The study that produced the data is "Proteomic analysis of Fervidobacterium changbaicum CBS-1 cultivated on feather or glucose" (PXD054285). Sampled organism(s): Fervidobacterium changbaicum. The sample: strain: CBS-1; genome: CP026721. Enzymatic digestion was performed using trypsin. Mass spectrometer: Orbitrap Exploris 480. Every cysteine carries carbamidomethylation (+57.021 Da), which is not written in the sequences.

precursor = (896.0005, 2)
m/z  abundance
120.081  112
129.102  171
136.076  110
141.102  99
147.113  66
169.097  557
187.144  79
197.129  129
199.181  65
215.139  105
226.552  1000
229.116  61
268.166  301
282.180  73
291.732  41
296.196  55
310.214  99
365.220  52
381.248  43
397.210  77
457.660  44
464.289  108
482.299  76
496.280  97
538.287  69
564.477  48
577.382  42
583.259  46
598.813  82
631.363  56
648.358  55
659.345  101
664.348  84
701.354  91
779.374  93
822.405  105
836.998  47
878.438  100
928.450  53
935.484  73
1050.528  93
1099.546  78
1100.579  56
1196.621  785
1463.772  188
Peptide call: LTLPAVPGLEVYYLDK
Match probability: 99%
Modifications: none
Precursor mass error: -0.1 ppm
Share of listed intensity explained: 44%
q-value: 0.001
From protein: Uncharacterized protein (CBS1_07155, A0AAE5XCQ6)
Taxon: Fervidobacterium changbaicum
Peaks accounted for: {"147.113": "y1 +K", "538.287": "y4 +YLD", "701.354": "y5 +Y", "1196.621": "y10", "598.813": "y10(2+)", "1463.772": "y13 +PAV", "215.139": "b2 +LT", "129.102": "y1-H2O", "197.129": "b2-H2O", "310.214": "b3-H2O", "187.144": "a2", "268.166": "internal PAV", "282.180": "internal LPA", "365.220": "internal PAVP", "381.248": "internal LPAV", "397.210": "internal PGLE", "496.280": "internal PGLEV", "136.076": "imm(Y)"}